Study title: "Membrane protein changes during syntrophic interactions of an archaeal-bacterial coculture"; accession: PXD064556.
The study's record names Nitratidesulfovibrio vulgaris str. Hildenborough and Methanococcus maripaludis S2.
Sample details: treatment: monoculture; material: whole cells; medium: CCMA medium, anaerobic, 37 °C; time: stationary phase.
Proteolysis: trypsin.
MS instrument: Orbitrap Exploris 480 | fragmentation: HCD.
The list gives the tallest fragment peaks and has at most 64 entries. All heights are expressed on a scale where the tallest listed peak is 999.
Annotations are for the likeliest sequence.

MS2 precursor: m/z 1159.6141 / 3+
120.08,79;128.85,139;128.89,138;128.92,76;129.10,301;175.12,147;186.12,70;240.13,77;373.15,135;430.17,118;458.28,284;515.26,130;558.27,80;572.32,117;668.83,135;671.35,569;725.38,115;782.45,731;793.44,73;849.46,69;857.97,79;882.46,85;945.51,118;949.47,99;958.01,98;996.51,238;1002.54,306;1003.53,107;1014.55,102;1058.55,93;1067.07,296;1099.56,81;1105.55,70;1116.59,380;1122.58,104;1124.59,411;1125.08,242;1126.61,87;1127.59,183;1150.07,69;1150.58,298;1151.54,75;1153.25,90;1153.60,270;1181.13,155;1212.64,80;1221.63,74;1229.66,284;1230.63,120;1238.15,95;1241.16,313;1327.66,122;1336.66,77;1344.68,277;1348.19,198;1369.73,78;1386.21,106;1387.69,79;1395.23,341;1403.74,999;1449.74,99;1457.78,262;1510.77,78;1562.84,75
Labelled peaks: 175.12 = y1, 458.28 = y4, 572.32 = y5, 782.45 = y7, 945.51 = y8, 1002.54 = y9, 1116.59 = y10, 1229.66 = y11, 1344.68 = y12, 1457.78 = y13, 793.44 = y14^2, 857.97 = y15^2, 958.01 = y17^2, 1014.55 = y18^2, 1212.64 = y22^2, 1241.16 = y23^2, 1403.74 = y26^2, 671.35 = b7, 996.51 = b10, 1336.66 = b14, 668.83 = b14^2, 1449.74 = b15, 725.38 = b15^2, 1562.84 = b16, 1067.07 = b21^2, 1124.59 = b22^2, 1181.13 = b23^2, 1238.15 = b24^2, 1348.19 = b26^2, 1099.56 = y10-17, 1327.66 = y12-17, 849.46 = y15-17^2, 1126.61 = y20-18^2, 1395.23 = y26-17^2, 1058.55 = b21-17^2, 1153.60 = prec-18^3, 186.12 = GK internal, 373.15 = FN(-17.03)GA internal, 120.08 = imm. F
Leading candidate: IFN(-17.03)GAGKPLDGGPEIIAEEKLDINGYPLNPVSR
Confidence: 65%
Other possibilities: none found
Precursor neutral mass: 3475.820 Da